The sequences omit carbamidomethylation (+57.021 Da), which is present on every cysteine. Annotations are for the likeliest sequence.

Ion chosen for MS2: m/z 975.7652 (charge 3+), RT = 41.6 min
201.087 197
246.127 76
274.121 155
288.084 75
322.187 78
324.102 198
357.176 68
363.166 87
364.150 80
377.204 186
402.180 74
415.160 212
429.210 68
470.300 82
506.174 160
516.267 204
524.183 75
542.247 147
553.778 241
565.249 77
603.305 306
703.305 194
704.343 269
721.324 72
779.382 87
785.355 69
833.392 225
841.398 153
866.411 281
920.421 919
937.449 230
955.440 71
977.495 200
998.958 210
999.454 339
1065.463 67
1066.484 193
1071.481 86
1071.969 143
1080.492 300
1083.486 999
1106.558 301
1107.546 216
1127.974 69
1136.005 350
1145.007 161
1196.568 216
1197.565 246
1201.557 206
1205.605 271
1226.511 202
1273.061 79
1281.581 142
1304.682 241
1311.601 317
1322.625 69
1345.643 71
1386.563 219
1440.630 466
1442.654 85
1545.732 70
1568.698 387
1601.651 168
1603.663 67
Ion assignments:
322.187 y2 +FR
516.267 y4 +GH
603.305 y5 +S
704.343 y6 +T
833.392 y7 +E
920.421 y8 +S
1083.486 y9 +Y
542.247 y9++
1196.568 y10 +I
1311.601 y11 +D
1440.630 y12 +E
1568.698 y13 +Q
841.398 y14++ +L
955.440 y16++ +NN
998.958 y17++ +S
1080.492 y18++ +Y
1145.007 y19++ +Q[Deamidated]
1201.557 y20++ +L
1281.581 y21++ +C
201.087 b2 +EA
364.150 b3 +Y
524.183 b4 +C
1065.463 y9-H2O
1071.481 y18-H2O++
1071.969 y18-NH3++
1136.005 y19-H2O++
1273.061 y21-NH3++
506.174 b4-H2O
246.127 internal CL-CO
274.121 internal CL
324.102 internal YC
429.210 internal SNNL
999.454 y17++ iso1
1197.565 y10 iso1
First choice: EAYCLQ[Deamidated]YSNNLQEDIYSETSGHFR
Certainty: 0.50
Alternatives: EAYCLQYSNNLQEDIYSETSGHFR isolated at M+1 (confidence 0.40)
The extra dalton could be deamidation or an isotope peak.
Species: Homo sapiens; Observed mass: 2924.274 Da

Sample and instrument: organism=Homo sapiens. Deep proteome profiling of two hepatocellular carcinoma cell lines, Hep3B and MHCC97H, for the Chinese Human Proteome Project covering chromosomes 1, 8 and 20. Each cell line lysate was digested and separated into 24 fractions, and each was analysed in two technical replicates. Experimental condition: run type: fraction series; strain: MHCC97H; material: cells; health: hepatocellular carcinoma; method: Q Exactive, data-dependent LC-MS/MS; fraction: fraction 4. How were the ions fragmented? By HCD.